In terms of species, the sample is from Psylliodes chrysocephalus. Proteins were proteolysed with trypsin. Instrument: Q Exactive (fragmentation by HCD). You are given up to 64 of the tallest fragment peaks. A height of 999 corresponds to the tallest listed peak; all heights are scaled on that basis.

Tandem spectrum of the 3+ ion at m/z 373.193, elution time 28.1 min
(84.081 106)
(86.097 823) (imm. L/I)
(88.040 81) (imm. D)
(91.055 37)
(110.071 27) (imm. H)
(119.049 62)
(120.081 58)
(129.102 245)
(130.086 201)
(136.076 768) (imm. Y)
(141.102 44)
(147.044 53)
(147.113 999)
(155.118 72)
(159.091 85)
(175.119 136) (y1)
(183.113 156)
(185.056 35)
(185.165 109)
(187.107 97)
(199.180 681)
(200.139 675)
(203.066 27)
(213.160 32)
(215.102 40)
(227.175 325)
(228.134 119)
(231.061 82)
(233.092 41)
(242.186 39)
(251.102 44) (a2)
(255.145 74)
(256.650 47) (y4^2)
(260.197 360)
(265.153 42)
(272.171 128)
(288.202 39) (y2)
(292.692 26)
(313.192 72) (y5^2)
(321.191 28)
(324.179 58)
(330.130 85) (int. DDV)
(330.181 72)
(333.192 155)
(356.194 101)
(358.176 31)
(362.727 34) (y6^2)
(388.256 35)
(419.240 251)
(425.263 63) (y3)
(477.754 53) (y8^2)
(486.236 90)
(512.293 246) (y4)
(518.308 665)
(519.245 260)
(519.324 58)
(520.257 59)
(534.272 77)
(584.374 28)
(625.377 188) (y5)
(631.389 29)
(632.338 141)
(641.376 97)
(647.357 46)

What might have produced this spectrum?
YDDVISHLR
Estimated probability: 99%

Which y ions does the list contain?
y1, y2, y3, y4, y5, y6 and y8.

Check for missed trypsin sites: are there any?
No missed sites.